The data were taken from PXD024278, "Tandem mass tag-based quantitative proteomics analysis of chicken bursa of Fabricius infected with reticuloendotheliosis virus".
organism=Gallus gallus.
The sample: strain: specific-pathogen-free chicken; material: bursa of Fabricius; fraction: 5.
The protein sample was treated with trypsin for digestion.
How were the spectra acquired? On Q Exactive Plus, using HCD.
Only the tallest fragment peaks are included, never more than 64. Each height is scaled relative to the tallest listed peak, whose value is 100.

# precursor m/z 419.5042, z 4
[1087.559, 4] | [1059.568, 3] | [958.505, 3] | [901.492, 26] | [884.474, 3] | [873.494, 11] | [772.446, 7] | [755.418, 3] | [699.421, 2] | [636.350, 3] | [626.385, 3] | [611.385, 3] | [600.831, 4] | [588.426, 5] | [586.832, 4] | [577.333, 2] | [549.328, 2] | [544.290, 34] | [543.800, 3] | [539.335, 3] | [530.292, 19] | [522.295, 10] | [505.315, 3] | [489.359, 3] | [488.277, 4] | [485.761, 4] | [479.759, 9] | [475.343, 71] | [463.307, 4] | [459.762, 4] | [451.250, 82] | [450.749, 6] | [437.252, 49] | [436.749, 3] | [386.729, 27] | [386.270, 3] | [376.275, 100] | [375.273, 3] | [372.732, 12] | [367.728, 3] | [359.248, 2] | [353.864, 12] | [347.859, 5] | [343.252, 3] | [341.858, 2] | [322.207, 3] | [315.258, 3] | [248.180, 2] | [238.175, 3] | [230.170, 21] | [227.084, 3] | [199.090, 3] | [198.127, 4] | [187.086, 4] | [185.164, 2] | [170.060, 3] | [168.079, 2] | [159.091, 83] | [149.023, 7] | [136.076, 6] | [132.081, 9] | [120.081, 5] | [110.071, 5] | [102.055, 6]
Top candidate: (tmt)-RVTGEEWLVK(tmt) [0.99]
Elemental formula: C71[13C]8H129N17[15N]2O20
Calculated monoisotopic mass: 1673.9870 Da
Order taken from the database: V2-G4
Peak annotations: Imm-E 102.055, Imm-W 159.091, cleaved tag 230.170, y2^2+ 238.175, b4^2+ 322.207, y1-NH3 359.248, y1 376.275, b1 386.270, b5^2+ 386.729, b6^2+ 451.250, y2 475.343, b7^2+ 544.290, y8-H2O^2+ 586.832, y3 588.426, b8^2+ 600.831, b4-NH3 626.385, b5-NH3 755.418, b5 772.446, a6 873.494, b6-NH3 884.474, b6 901.492